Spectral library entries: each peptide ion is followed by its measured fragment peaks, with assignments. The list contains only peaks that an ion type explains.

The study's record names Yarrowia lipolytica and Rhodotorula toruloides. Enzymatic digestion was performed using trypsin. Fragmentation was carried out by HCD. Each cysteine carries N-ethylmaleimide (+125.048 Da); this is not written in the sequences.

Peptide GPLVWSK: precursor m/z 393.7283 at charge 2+
127.085 100 a2+
129.101 12 y1-H2O+
130.085 6 y1-NH3+
147.112 14 y1+
155.080 62 b2+
159.091 17 immonium W
183.148 11 PL-CO internal
185.164 7 LV-CO internal
211.143 7 PL internal
213.159 5 LV internal
216.133 10 y2-H2O+
234.144 47 y2+
240.169 6 a3+
246.122 2 WS-CO internal
258.159 3 VW-CO internal
268.164 19 b3+
274.117 4 WS internal
286.154 6 VW internal
310.211 3 PLV internal
339.238 7 a4+
365.217 42 y6++
367.233 2 b4+
373.185 3 VWS internal
384.723 3 p-H2O++
399.238 4 LVW internal
402.213 4 y3-H2O+
403.197 4 y3-NH3+
420.223 64 y3+
486.272 4 LVWS internal
501.280 2 y4-H2O+
519.291 64 y4+
614.363 2 y5-H2O+
632.375 85 y5+
729.430 2 y6+
Assignment confidence: 99%

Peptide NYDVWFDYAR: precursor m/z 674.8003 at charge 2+
120.080 5 immonium F
136.075 13 immonium Y
159.091 3 immonium W
175.119 5 y1+
246.155 3 y2+
250.118 54 a2+
261.087 6 b2-NH3+
278.113 41 b2+
279.098 5 YD internal
376.115 7 b3-NH3+
378.168 2 YDV internal
393.140 39 b3+
409.220 13 y3+
464.214 4 a4+
475.177 2 b4-NH3+
492.209 9 b4+
524.246 12 y4+
661.258 2 b5-NH3+
666.287 2 p-NH3++
671.315 40 y5+
678.286 3 b5+
840.362 2 y6-NH3+
857.393 100 y6+
956.461 34 y7+
1071.487 90 y8+
1234.548 2 y9+
Assignment confidence: 99%